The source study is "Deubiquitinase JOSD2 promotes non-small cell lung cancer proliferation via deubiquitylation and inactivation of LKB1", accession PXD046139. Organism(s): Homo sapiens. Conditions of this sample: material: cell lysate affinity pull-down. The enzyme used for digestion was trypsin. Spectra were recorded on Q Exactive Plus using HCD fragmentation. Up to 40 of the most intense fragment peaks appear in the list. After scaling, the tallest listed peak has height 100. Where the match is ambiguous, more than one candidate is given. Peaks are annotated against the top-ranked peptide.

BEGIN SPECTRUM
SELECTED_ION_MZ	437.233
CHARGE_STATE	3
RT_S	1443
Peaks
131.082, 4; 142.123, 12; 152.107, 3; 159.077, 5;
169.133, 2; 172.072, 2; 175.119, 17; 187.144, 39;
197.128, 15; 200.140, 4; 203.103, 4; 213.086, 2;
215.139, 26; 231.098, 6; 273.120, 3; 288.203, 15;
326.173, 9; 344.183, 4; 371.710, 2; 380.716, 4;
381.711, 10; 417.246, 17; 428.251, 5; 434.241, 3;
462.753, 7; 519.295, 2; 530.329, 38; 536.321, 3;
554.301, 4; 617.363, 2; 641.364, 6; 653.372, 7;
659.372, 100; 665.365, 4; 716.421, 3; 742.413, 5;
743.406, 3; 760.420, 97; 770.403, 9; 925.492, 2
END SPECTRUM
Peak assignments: 175.119 y1 +R | 417.246 y3 +IE | 554.301 y4 +H | 653.372 y5 +V | 434.241 y7^2 +N[Deamidated]V | 462.753 y8^2 +G | 519.295 y9^2 +L | 159.077 b2 +TG | 273.120 b3 +N | 131.082 a2
Call: TGNLGN[Deamidated]VVHIER (0.85)
Chemical formula: C55H92N18O19
Monoisotopic mass: 1308.6786 Da
Explained intensity: 13%
Source protein: Ribosomal protein eL22-like (RPL22L1, Q6P5R6)
Location: 48-59
Taxon: Homo sapiens
Measured neutral mass: 1308.677 Da